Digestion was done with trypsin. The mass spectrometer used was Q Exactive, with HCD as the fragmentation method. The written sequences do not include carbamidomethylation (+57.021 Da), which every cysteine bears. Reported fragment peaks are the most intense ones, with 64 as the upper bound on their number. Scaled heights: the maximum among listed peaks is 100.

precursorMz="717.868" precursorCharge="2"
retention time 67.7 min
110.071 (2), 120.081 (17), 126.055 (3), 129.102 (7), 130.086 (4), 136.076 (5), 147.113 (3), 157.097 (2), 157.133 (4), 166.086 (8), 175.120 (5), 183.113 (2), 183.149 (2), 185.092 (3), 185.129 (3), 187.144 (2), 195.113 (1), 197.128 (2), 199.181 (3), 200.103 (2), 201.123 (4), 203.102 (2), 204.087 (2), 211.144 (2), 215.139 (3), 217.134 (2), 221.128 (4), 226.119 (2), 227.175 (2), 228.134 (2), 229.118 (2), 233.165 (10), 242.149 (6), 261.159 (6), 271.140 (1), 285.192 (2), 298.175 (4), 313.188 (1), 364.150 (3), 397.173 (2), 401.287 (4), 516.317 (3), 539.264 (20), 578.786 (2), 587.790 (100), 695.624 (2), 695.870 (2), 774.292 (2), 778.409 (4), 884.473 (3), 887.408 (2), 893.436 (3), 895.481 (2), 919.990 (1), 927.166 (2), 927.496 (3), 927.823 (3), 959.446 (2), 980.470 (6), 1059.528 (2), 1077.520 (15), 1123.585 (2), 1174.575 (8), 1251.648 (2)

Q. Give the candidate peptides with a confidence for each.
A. IFPPSDFDDIIR
How sure: 99%

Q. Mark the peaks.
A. 175.120 = y1, 401.287 = y3, 516.317 = y4, 778.409 = y6, 893.436 = y7, 980.470 = y8, 1077.520 = y9, 539.264 = y9 2+, 1174.575 = y10, 587.790 = y10 2+, 261.159 = b2, 578.786 = y10-H2O 2+, 233.165 = a2, 157.097 = int(PS-CO), 185.092 = int(PS), 195.113 = int(PP), 199.181 = int(II-CO), 201.123 = int(DI-CO), 227.175 = int(II), 229.118 = int(DI), 397.173 = int(PPSD), 120.081 = F immonium

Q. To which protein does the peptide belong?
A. Uncharacterized protein (PSYICH_LOCUS7844, A0A9P0GCK3), residues 19 to 30.

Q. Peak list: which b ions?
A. b2.

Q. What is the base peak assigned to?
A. At m/z 587.790: y10 2+, corresponding to the last 10 residues (PPSDFDDIIR), charge 2+.